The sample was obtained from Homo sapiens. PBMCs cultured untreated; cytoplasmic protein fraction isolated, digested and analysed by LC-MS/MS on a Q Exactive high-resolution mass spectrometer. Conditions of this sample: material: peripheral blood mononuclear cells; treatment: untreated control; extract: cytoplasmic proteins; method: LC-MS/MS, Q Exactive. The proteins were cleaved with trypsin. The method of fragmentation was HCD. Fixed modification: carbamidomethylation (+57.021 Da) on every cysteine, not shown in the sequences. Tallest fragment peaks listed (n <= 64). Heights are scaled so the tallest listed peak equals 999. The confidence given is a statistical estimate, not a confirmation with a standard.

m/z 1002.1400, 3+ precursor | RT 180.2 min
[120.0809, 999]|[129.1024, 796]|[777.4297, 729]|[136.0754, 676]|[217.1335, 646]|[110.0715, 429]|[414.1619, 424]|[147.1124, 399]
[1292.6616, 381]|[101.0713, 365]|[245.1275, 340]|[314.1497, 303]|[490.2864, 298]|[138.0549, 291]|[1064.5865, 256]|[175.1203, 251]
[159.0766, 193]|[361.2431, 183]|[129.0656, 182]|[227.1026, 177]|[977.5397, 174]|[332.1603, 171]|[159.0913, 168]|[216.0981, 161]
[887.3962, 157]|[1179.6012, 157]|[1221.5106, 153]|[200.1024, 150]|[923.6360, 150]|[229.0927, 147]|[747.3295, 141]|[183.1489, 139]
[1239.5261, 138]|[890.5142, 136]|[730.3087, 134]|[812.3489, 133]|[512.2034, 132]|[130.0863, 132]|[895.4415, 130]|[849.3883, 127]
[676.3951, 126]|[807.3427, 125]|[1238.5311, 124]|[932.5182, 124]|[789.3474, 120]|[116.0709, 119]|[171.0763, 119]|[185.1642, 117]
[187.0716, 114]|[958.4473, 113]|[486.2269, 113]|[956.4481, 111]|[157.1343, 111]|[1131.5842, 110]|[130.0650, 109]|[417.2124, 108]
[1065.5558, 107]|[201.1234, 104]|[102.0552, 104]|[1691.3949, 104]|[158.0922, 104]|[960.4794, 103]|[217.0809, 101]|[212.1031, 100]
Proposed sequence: QSTDPFATSSTDPFSAANNSSITSVETLK isolated at M+1 (prob. 0.85)
PTMs: none
Formula: C127H199N33O51
Bonds covered: 12 of 28
Measured neutral mass: 3003.398 Da (M+1 peak)
Residues whose order the peaks leave open: Q1-S2, T3-A7, T8-D12, P13-A17, S24-V25, T27-L28
Labelled peaks: 147.1124 [y1], 361.2431 [y3], 490.2864 [y4], 676.3951 [y6], 777.4297 [y7], 890.5142 [y8], 977.5397 [y9], 1064.5865 [y10], 1292.6616 [y12], 216.0981 [b2], 747.3295 [b7], 1238.5311 [b12], 129.1024 [y1-H2O], 130.0863 [y1-NH3], 414.1619 [b4-H2O], 512.2034 [b5-NH3], 730.3087 [b7-NH3], 1221.5106 [b12-NH3], 101.0713 [a1], 314.1497 [int. PFS-H2O], 332.1603 [int. PFS], 417.2124 [int. PFAT], 102.0552 [Imm-E], 120.0809 [Imm-F], 1239.5261 [b12 iso1]